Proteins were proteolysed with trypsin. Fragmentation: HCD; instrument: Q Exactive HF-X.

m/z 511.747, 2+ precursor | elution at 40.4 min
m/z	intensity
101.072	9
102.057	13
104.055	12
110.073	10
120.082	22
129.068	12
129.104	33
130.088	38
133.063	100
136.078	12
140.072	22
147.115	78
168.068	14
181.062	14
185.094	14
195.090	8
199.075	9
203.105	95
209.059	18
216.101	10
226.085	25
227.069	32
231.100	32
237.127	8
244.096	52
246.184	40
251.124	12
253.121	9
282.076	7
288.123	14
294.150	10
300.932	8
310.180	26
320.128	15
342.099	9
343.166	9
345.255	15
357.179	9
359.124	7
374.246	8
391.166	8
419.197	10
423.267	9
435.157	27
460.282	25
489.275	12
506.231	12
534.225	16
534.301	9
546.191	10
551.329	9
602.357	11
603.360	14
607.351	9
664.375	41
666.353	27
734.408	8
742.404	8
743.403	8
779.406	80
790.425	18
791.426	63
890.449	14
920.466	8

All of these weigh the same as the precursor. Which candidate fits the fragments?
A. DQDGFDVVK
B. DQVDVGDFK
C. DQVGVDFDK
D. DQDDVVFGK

Choice A (DQDGFDVVK).

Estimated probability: 90%
Peak identities: 101.072 (Q immonium) | 120.082 (F immonium) | 129.104 (y1-H2O) | 130.088 (y1-NH3) | 147.115 (y1) | 216.101 (a2) | 226.085 (b2-H2O) | 227.069 (b2-NH3) | 244.096 (b2) | 246.184 (y2) | 320.128 (internal DGF) | 342.099 (b3-NH3) | 345.255 (y3) | 359.124 (b3) | 419.197 (internal GFDV) | 435.157 (internal DGFD) | 460.282 (y4) | 546.191 (b5-NH3) | 607.351 (y5) | 664.375 (y6) | 779.406 (y7)
Looks chimeric with: TEGMLDNIK, charge 2, m/z 510.76; its peaks: 231.100 (b2) | 288.123 (b3) | 374.246 (y3) | 489.275 (y4) | 602.357 (y5) | 790.425 (y7)